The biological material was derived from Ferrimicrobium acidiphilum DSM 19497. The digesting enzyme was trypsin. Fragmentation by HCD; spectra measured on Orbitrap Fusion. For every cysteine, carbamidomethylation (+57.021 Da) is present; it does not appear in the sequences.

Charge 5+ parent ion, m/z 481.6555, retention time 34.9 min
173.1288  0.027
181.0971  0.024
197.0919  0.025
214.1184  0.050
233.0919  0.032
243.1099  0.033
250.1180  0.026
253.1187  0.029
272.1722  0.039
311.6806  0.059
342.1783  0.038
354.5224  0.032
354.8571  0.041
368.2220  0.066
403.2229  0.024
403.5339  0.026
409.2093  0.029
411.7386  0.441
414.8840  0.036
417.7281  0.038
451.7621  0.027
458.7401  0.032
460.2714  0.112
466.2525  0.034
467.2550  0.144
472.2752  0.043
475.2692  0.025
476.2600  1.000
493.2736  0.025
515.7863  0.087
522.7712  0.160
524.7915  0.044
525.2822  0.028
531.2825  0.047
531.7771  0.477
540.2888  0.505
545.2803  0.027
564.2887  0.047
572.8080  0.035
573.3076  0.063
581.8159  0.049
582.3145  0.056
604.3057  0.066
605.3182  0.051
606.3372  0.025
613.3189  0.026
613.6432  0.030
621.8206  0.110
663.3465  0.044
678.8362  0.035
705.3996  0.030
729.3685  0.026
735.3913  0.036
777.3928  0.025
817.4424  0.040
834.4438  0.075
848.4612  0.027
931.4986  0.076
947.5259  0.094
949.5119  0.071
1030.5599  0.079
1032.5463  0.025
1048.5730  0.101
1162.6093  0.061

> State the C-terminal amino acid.
It is arginine (R).

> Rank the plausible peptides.
1. VNQLLHELTNYQESLGHRPR 99%

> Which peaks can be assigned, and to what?
| m/z | ion |
|---|---|
| 197.0919 | b2-NH3 |
| 214.1184 | b2 |
| 243.1099 | int NQ |
| 272.1722 | y2 |
| 311.6806 | y5++ |
| 342.1783 | b3 |
| 368.2220 | y6++ |
| 403.2229 | y7-NH3++ |
| 409.2093 | b7-NH3++ |
| 411.7386 | y7++ |
| 414.8840 | y10+++ |
| 417.7281 | b7++ |
| 467.2550 | y8-H2O++ |
| 476.2600 | y8++ |
| 493.2736 | int LLHE |
| 515.7863 | b9-H2O++ |
| 524.7915 | b9++ |
| 531.2825 | y9-H2O++ |
| 531.7771 | y9-NH3++ |
| 540.2888 | y9++ |
| 572.8080 | b10-H2O++ |
| 573.3076 | b10-NH3++ |
| 581.8159 | b10++ |
| 582.3145 | b10++ iso1 |
| 605.3182 | y5-NH3 |
| 621.8206 | y10++ |
| 663.3465 | b11++ |
| 678.8362 | y11++ |
| 705.3996 | b6 |
| 729.3685 | y12++ |
| 777.3928 | y13-NH3++ |
| 834.4438 | b7 |
| 947.5259 | b8 |
| 1030.5599 | b9-H2O |
| 1048.5730 | b9 |
| 1162.6093 | b10 |

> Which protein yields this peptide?
GTPase Obg (obg, A0A0D8FXR1), residues 258 to 277.

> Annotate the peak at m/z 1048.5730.
At m/z 1048.5730 the ion is b9, which denotes the first 9 residues (VNQLLHELT), charge 1+.